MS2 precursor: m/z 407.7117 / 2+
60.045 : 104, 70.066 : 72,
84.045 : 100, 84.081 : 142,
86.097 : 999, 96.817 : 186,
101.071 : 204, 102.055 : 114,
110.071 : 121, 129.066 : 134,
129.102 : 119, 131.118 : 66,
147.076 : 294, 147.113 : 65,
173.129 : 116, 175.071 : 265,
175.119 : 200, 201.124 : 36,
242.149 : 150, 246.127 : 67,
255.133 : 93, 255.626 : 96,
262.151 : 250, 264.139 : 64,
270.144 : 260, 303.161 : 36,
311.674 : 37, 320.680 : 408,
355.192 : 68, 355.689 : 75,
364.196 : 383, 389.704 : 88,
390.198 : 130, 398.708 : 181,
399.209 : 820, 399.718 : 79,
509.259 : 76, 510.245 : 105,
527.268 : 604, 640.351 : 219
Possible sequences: {"SSLQHSR": "99%"}
PTMs: none; Elemental formula: C32H55N13O12; Monoisotopic mass: 813.4093 Da; Cleavages seen: 6 of 6; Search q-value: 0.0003
Peak identities: 86.097 [L/I immonium]; 399.209 [y3+]; 527.268 [y4+]; 320.680 [y5++]; 364.196 [y6++]; 147.076 [a2+]; 175.071 [b2+]; 270.144 [b3-H2O+]; 262.151 [y2+]; 640.351 [y5+]; 101.071 [Q immonium]; 175.119 [y1+]; 398.708 [precursor-H2O++]; 242.149 [internal LQ]; 110.071 [H immonium]; 173.129 [internal SL-CO]; 510.245 [y4-NH3+]; 60.045 [a1+]; 84.045 [Q-NH3 immonium]; 255.626 [y4-NH3++]; 255.133 [y4-H2O++]; 509.259 [y4-H2O+]; 355.192 [y6-H2O++]; 264.139 [y4++]; 311.674 [y5-H2O++]; 201.124 [internal SL]

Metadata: Conditions of this sample: organism: Synechococcus; treatment: uninfected. The peptides result from digestion with trypsin. Recorded with HCD fragmentation (instrument: Q Exactive).